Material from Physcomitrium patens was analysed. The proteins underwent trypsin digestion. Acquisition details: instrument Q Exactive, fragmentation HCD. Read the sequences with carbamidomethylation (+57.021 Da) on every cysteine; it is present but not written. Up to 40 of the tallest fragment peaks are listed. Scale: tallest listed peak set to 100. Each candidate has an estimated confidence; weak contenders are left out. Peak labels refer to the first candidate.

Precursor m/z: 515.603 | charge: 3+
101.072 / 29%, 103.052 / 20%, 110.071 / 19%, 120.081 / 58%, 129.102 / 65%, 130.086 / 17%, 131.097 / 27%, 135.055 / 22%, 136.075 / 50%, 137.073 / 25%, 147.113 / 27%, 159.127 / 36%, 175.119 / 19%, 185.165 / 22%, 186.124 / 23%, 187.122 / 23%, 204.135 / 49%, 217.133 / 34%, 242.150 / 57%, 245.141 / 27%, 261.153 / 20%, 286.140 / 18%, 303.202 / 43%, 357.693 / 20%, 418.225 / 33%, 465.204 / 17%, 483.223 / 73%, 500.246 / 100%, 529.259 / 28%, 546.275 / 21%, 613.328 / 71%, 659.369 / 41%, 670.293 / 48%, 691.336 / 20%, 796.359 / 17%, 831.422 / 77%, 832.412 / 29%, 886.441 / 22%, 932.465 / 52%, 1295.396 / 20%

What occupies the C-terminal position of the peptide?
Lysine (K)

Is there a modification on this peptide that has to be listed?
Negative.

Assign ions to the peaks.
147.113 y_1 +K; 204.135 y_2 +G; 303.202 y_3 +V; 418.225 y_4 +D; 659.369 y_6 +LQ; 831.422 y_8 +GD; 932.465 y_9 +T; 500.246 b_5; 613.328 b_6 +I; 357.693 b_7²⁺ +T; 129.102 y_1-H2O; 130.086 y_1-NH3; 186.124 y_2-H2O; 529.259 y_5-NH3; 120.081 b_3-H2O²⁺; 483.223 b_5-NH3; 691.336 b_14-NH3²⁺; 242.150 LQ internal; 286.140 GDL internal; 101.072 imm. Q

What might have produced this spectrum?
KAGENITGDLQDVGK
Match confidence: 99%
Next best: -

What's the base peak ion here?
The peak at m/z 500.246 is assigned to b_5, which represents the first 5 residues (KAGEN), charge 1+.